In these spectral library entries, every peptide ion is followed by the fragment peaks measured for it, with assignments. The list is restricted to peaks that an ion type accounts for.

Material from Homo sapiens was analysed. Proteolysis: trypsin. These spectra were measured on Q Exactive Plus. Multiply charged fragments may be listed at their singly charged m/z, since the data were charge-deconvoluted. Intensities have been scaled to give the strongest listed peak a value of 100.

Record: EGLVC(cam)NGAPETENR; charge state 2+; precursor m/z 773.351
* 169.061 1 b2-H2O
* 175.119 13 y1
* 187.071 7 b2
* 213.158 2 int. LV
* 260.106 2 int. VC(cam)
* 272.159 2 a3
* 282.146 2 b3-H2O
* 289.163 3 y2
* 300.155 29 b3
* 371.229 5 a4
* 381.215 5 b4-H2O
* 399.226 3 b4
* 403.141 1 int. C(cam)NGA
* 519.257 8 y4
* 574.242 4 y10^2
* 656.274 3 b6-NH3
* 712.310 2 b7-H2O
* 713.294 4 b7-NH3
* 745.348 100 y6
* 816.377 6 y7
* 873.400 26 y8
* 970.429 2 y9-NH3
* 987.449 26 y9
* 1130.447 2 y10-NH3
* 1147.480 63 y10
* 1246.536 3 y11
Confidence: 99%

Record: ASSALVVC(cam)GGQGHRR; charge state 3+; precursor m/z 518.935
* 131.082 13 a2
* 141.066 2 b2-H2O
* 159.077 13 b2
* 175.119 3 y1
* 228.098 12 b3-H2O
* 246.109 2 b3
* 254.150 6 int. SAL-H2O
* 272.160 3 int. SAL
* 299.134 6 b4-H2O
* 317.145 4 b4
* 402.236 2 a5
* 412.220 1 b5-H2O
* 430.226 2 b5
* 455.708 1 y8-NH3^2
* 505.241 2 y9-NH3^2
* 689.862 2 y13-H2O^2
* 767.400 2 y7
* 927.433 15 y8
* 1026.503 64 y9
* 1108.545 3 y10-NH3
* 1125.571 100 y10
* 1221.629 2 y11-NH3
* 1238.655 74 y11
* 1309.692 39 y12
* 1378.713 14 y13-H2O
* 1396.724 85 y13
* 1465.746 4 y14-H2O
* 1483.756 21 y14
Confidence: 99%

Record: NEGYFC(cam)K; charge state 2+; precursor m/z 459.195
* 102.055 24 imm E
* 120.081 22 imm F
* 129.102 29 y1-H2O
* 130.086 13 y1-NH3
* 133.043 5 imm C(cam)
* 136.076 25 imm Y
* 147.113 26 y1
* 216.098 53 a2
* 226.082 24 b2-H2O
* 227.067 6 b2-NH3
* 244.093 29 b2
* 289.134 5 y2-H2O
* 301.117 6 b3
* 307.143 63 y2
* 308.108 9 int. FC(cam)
* 368.159 6 int. GYF
* 450.682 6 p-NH3^2
* 454.211 56 y3
* 617.274 19 y4
* 674.296 100 y5
* 803.341 13 y6
Confidence: 99%